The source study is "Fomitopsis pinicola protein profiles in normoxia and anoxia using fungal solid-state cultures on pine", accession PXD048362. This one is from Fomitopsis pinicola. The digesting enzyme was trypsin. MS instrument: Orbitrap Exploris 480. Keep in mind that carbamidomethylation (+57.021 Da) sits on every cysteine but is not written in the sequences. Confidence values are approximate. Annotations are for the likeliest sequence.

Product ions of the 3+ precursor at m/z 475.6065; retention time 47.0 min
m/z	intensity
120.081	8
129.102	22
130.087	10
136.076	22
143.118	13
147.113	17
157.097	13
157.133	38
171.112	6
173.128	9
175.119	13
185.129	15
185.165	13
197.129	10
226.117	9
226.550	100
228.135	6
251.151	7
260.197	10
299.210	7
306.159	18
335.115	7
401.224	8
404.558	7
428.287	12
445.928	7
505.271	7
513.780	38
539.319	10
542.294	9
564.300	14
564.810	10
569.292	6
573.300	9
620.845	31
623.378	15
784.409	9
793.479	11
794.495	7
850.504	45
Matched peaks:
175.119	y1 +R
306.159	y2 +M
401.224	y6++
513.780	y8++ +PQ
564.300	y9++ +T
620.845	y10++ +L
185.129	b2 +AL
784.409	y6-NH3
505.271	y8-NH3++
157.133	a2
Proposed peptide: ALLTPQPLREMR (very high)
Elemental formula: C62H109N19O17S
Explained intensity: 30%
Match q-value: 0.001
Protein match: Eukaryotic translation initiation factor 5B (FOMPIDRAFT_1038351, S8DXM8)
Location: 902-913
Observed mass: 1423.798 Da